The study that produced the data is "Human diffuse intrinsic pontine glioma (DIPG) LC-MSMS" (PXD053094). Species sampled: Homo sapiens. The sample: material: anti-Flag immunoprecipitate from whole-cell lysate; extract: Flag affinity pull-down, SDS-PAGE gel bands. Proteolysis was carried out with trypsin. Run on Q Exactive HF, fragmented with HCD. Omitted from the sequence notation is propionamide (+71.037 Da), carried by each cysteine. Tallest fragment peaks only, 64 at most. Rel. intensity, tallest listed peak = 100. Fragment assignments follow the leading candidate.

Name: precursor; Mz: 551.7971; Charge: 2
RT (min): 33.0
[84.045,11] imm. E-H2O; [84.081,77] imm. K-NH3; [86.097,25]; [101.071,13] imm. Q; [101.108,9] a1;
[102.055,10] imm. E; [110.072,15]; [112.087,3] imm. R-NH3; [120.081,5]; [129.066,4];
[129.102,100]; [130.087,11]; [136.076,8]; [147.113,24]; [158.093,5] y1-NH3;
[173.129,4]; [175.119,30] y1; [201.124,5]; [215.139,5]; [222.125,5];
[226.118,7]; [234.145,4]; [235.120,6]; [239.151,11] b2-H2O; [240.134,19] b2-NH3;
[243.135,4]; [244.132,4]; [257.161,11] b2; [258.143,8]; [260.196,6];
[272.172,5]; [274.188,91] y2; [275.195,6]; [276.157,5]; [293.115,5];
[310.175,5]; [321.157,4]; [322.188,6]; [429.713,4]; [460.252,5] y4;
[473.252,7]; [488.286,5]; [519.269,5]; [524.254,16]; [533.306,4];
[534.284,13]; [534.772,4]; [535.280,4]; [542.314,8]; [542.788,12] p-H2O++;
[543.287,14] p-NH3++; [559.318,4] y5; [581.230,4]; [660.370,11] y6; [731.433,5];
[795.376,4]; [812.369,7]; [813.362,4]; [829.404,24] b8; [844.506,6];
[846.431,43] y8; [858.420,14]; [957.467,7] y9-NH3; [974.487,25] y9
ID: KQGETVADVR, probability 99%
Elemental formula: C45H79N15O17 | Theoretical neutral mass: 1101.5778 Da | Intensity explained: 52% | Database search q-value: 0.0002 | Protein's organism: Homo sapiens | Precursor neutral mass: 1101.580 Da